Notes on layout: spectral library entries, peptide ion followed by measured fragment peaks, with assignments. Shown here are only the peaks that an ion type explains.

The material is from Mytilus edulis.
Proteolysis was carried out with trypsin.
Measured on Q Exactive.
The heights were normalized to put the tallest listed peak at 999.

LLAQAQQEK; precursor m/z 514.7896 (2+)
84.04(93) imm. E-H2O
84.08(155) imm. K-NH3
86.10(999) imm. L/I
101.07(81) imm. Q
102.05(50) imm. E
129.10(157) y1-H2O
130.09(62) y1-NH3
147.11(78) y1
157.13(27) internal LA-CO
185.13(28) internal LA
199.18(582) a2
200.10(111) internal AQ
227.17(232) b2
230.11(25) internal QE-CO
240.10(35) internal QE-H2O
258.11(31) internal QE
258.14(25) y2-H2O
271.14(40) internal AQA
276.15(43) y2
298.21(32) b3
328.16(62) internal QAQ
357.18(40) y6-H2O^2+
386.20(59) y3-H2O
387.18(81) y3-NH3
404.21(65) y3
532.27(44) y4
603.31(238) y5
713.35(35) y6-H2O
714.34(88) y6-NH3
731.37(108) y6
785.38(35) y7-NH3
802.40(455) y7
915.49(67) y8
Est. probability: 99%

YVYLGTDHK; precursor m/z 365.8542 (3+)
84.08(129) imm. K-NH3
86.10(661) imm. L/I
110.07(149) imm. H
129.10(144) y1-H2O
130.09(88) y1-NH3
136.08(999) imm. Y
143.12(82) internal LG-CO
147.11(153) y1
171.11(48) internal LG
235.14(233) a2
249.16(100) internal YL-CO
253.09(30) internal DH
263.14(78) b2
266.16(48) y2-H2O
277.15(18) internal YL
284.17(114) y2
381.18(20) y3-H2O
411.16(39) internal GTDH
539.26(59) y5-H2O
557.27(114) y5
652.34(29) y6-H2O
670.35(71) y6
833.41(21) y7
Est. probability: 99%

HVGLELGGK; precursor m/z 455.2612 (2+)
72.08(336) imm. V
84.04(312) imm. E-H2O
84.08(572) imm. K-NH3
86.10(999) imm. L/I
102.05(246) imm. E
110.07(620) imm. H
129.10(670) y1-H2O
130.09(241) y1-NH3
147.11(308) y1
186.12(30) y2-H2O
204.13(66) y2
209.14(359) a2
237.13(172) b2
261.15(137) y3
300.16(32) internal GLE
374.24(101) y4
536.28(69) b5
673.38(204) y7
772.45(62) y8
Est. probability: 99%